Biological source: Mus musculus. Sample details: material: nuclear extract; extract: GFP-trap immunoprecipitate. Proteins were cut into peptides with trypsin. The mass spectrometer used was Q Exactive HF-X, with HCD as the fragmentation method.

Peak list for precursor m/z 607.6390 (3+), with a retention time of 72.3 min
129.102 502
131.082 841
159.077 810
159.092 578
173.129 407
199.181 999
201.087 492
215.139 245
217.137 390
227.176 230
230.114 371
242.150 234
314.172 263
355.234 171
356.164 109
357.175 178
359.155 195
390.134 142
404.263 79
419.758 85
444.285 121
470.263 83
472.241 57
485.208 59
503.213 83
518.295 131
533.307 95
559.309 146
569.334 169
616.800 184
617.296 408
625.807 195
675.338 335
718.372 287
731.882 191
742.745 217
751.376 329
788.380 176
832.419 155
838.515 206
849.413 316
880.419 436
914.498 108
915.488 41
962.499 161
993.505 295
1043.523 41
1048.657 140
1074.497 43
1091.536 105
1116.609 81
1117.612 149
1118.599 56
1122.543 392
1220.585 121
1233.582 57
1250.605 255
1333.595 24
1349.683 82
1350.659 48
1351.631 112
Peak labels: 131.082: a2 | 159.077: b2 | 201.087: int AE | 880.419: y7 | 617.296: y10-NH3^2+ | 1122.543: y9 | 230.114: b3 | 675.338: y11^2+ | 751.376: y6 | 993.505: y8 | 314.172: int AEI | 1250.605: y10 | 359.155: b4 | 625.807: y10^2+ | 731.882: y12^2+ | 616.800: y10-H2O^2+ | 357.175: int VQE | 533.307: y4 | 470.263: int EIVQ | 1349.683: y11 | 404.263: y3 | 472.241: b5 | 1233.582: y10-NH3
Possible identities:
1) SAAEIVQEIESMEKTR [0.99]
PTMs: none; Molecular formula: C75H129N21O29S; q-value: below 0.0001; Protein's organism: Mus musculus; Neutral mass: 1819.895 Da; Residues whose order the peaks leave open: S1-A2, S11-M12, K14-R16
Another precursor seems to contribute: LIQLMEEIMAEKENK [z=3] - 227.176: b2 | 355.234: b3 | 518.295: y4 | 718.372: y6 | 849.413: y7 | 962.499: y8 | 1091.536: y9 | 1220.585: y10 | 1351.631: y11